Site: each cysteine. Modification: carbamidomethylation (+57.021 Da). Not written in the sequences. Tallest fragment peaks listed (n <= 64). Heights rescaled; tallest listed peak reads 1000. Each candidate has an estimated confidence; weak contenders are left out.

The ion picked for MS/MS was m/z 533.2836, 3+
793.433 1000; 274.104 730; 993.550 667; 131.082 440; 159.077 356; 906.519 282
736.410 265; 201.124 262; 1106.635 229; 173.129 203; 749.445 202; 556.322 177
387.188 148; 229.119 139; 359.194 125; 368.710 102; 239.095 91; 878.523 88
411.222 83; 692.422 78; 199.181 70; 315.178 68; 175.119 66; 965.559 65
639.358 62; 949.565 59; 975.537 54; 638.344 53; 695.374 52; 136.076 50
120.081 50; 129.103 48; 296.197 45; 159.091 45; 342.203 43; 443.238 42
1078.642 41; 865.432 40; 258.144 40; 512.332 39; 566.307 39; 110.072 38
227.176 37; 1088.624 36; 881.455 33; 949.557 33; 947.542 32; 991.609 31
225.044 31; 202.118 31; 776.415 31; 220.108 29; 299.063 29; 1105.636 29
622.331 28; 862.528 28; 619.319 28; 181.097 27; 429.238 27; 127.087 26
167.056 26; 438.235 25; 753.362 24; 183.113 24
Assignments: none
Shortlist: not identified

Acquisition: Sample from Enterobacter cloacae. Sample conditions: strain: ATCC 23355; material: cell lysate; extract: streptavidin enrichment of click-labelled proteins. enzyme=trypsin. Note that the instrument was Q Exactive Plus. These are deconvoluted peaks, so an ion of higher charge, the precursor included, can appear at its 1+ m/z.